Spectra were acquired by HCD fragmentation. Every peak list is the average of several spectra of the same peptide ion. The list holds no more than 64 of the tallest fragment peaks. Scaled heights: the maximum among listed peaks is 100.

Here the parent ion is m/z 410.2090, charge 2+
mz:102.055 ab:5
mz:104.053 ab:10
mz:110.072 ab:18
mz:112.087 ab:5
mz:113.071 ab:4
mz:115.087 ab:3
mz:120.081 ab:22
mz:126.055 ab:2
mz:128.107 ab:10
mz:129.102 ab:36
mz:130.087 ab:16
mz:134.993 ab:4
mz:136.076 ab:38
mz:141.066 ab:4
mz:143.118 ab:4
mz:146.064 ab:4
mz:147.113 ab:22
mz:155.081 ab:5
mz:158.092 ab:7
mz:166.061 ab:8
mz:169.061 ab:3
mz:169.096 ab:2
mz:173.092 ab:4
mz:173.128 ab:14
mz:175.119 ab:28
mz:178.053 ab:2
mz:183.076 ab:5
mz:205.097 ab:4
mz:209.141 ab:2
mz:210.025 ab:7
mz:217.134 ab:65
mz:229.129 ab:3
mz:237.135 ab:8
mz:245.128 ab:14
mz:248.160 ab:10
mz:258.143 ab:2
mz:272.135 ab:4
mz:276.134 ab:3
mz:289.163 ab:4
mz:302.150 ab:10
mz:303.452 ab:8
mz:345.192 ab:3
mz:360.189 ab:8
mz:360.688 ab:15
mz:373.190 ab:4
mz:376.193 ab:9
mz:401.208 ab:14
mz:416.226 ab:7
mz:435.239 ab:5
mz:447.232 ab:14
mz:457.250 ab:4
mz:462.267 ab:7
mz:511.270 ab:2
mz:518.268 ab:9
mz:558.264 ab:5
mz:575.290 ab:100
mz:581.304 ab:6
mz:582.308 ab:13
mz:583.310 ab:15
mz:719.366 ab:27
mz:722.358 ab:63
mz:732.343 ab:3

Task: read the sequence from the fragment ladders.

The precursor at m/z 410.2090, charge 2+, has a neutral mass of 818.403 Da.

y ions in order from the C-terminus, measured from water plus a proton (19.018):
y1 175.119: +156.101 = R
y 289.163: +114.044 = possibly N, or G + G
y 376.193: +87.030 = S
y 447.232: +71.039 = A
y 518.268: +71.036 = A
y 575.290: +57.022 = G
y 722.358: +147.068 = F
Step from the final y ion to the whole peptide (MH+): 97.05 = P

Start at 1.007 (a proton) and follow the b series from the N-terminus:
b2 245.128: +244.121 = tentatively F + P, or L/I + M, order unknown
b3 302.150: +57.022 = G
b4 373.190: +71.040 = A

Result: PFGAAS(114.044 Da)R, incomplete where a mass is shown.

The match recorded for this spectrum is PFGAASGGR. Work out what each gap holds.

Gap 114.044 -> GG (114.043)
The whole peptide comes to 818.404 Da, against 818.403 measured.

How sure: near certain, 99%
Matched peaks: 112.087: R-NH3 immonium, 120.081: F immonium, 158.092: y1-NH3, 175.119: y1, 205.097: int. FG, 217.134: a2, 245.128: b2, 272.135: y3-NH3, 276.134: int. FGA, 289.163: y3, 302.150: b3, 345.192: a4, 373.190: b4, 376.193: y4, 401.208: prec-H2O^2+, 447.232: y5, 518.268: y6, 558.264: y7-NH3, 575.290: y7, 722.358: y8